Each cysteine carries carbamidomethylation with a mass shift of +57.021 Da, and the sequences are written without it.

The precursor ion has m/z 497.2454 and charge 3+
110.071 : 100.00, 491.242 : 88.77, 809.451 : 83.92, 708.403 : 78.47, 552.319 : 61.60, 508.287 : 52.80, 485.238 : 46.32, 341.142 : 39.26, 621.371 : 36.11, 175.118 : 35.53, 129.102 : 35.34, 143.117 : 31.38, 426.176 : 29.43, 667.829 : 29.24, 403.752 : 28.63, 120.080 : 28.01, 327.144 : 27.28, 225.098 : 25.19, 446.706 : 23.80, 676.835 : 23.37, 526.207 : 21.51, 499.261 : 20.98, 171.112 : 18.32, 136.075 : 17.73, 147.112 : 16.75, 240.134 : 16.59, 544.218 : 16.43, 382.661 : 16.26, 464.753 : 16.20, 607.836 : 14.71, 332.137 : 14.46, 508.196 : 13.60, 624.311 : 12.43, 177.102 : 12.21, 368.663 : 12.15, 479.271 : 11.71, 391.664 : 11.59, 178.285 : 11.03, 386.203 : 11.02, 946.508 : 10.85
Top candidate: HSMSTHTSIGYIR
Reliability: 99%
Molecular formula: C63H100N20O20S; Precursor error: +0.0 ppm; Explained intensity: 67%; Species: Homo sapiens; Stretches of unproven order: M3-T5, G10-I12
Assignments: 110.07: imm H, 491.24: prec-H2O³⁺, 809.45: y7, 708.40: y6, 508.29: y4, 341.14: b6²⁺, 621.37: y5, 175.12: y1, 143.12: IG-CO internal, 426.18: b8-H2O²⁺, 667.83: y12-H2O²⁺, 225.10: b2, 676.84: y12²⁺, 526.21: b5-H2O, 171.11: IG internal, 136.08: imm Y, 544.22: b5, 382.66: b7-H2O²⁺, 464.75: y8-H2O²⁺, 332.14: b6-H2O²⁺, 624.31: y11-H2O²⁺, 391.66: b7²⁺, 946.51: y8

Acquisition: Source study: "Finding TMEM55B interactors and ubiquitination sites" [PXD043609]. Species: Homo sapiens. The sample: strain: U2OS; material: cells; genotype: overexpression of TMEM55B-GFP; extract: GFP immunoprecipitation, gel bands. The enzyme used for digestion was trypsin. Which instrument and fragmentation? Orbitrap Fusion Lumos and HCD.